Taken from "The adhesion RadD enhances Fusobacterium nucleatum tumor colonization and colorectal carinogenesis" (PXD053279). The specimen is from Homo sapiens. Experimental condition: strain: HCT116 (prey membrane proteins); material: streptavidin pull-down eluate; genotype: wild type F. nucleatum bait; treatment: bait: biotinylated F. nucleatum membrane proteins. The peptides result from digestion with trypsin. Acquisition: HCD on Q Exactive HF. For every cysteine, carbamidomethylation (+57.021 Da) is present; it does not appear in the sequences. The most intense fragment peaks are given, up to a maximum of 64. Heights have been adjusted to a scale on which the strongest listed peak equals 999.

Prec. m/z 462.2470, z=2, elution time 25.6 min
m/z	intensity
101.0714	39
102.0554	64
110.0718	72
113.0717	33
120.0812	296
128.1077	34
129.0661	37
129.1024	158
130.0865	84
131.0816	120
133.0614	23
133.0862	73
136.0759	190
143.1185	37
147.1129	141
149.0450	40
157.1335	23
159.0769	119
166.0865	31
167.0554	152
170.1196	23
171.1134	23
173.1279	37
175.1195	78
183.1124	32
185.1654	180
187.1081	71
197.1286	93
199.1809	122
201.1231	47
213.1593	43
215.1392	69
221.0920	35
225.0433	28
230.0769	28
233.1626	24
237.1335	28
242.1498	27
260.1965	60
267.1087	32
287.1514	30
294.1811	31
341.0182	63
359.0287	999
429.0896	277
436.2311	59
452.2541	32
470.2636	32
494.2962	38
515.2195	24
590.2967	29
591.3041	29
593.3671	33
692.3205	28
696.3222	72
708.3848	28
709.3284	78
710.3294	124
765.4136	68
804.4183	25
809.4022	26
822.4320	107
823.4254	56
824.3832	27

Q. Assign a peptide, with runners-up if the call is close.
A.
1) TGGDVSFIK, 0.99

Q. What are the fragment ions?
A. {"immonium F": 120.08, "y1-18": 129.10, "y1-17": 130.09, "a2": 131.08, "y1": 147.11, "b2": 159.08, "GGD internal": 230.08, "y2": 260.20, "y4": 494.30, "y5": 593.37, "y6": 708.38, "y7": 765.41, "y8-18": 804.42, "y8": 822.43}

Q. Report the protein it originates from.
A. Sorting and assembly machinery component 50 homolog (SAMM50, Q9Y512), residues 289 to 297.

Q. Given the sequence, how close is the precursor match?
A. The theoretical value, m/z 462.2453, yields a relative error of +3.7 ppm.